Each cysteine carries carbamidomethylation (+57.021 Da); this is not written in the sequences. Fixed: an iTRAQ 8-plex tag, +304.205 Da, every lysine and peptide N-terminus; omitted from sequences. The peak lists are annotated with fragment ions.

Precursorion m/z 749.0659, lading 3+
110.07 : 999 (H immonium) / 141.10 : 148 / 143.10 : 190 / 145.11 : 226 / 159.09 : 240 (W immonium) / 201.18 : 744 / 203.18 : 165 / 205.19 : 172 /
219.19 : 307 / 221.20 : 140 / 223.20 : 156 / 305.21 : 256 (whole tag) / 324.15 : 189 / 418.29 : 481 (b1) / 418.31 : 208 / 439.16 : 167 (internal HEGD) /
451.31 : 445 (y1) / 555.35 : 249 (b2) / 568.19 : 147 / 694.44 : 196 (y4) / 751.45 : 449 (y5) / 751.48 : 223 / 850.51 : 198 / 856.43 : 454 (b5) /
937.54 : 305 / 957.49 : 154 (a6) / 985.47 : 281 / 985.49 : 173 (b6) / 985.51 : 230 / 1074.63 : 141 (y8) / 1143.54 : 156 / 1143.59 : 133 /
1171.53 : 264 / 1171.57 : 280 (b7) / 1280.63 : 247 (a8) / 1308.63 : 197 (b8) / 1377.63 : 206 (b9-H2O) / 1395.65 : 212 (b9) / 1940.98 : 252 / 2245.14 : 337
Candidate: LHEGDEWHSVGGSVK
Match confidence: 99%
Next best: none in contention
Mods: only the fixed ones
Formula: C85[13C]14H153N27[15N]2O30
Theoretical neutral mass: 2244.1749 Da
Precursor error: +0.5 ppm
Residues the ladder does not order: E3-D5, G12-V14

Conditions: The sample was obtained from Arachis hypogaea. Experimental condition: run type: fraction series; material: shell; extract: high-pH reversed-phase peptide fraction; itraq channels: mixed treatment conditions. The proteins underwent trypsin digestion. Source instrument: TripleTOF 5600.